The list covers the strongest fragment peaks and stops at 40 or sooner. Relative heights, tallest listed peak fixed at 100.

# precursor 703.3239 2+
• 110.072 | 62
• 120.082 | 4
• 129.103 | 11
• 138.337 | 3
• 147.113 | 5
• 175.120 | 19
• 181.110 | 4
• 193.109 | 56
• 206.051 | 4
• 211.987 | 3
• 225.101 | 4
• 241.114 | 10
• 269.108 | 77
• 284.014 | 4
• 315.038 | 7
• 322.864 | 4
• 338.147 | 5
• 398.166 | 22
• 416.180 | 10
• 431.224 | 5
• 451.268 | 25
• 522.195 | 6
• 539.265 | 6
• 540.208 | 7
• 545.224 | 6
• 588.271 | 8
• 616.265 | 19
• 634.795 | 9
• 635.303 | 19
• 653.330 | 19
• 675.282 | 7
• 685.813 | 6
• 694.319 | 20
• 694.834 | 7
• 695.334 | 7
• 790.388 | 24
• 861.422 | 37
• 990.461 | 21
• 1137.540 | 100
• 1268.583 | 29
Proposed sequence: HMFEAHSDYIR
Confidence: 0.99
From protein: Coatomer subunit beta' (COPB2, P35606)
Position in protein: 93-103
Residues whose order the peaks leave open: S7-D8, Y9-I10
Annotated peaks: 175.12 (y1) | 451.27 (y3) | 653.33 (y5) | 790.39 (y6) | 861.42 (y7) | 431.22 (y7++) | 990.46 (y8) | 1137.54 (y9) | 1268.58 (y10) | 634.80 (y10++) | 269.11 (b2) | 416.18 (b3) | 545.22 (b4) | 616.27 (b5) | 398.17 (b3-H2O) | 241.11 (a2) | 694.32 (parent-H2O++) | 225.10 (internal HS) | 338.15 (internal EAH) | 110.07 (Imm-H) | 120.08 (Imm-F)

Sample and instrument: The biological material was derived from Homo sapiens. Precursor fragmentation: HCD.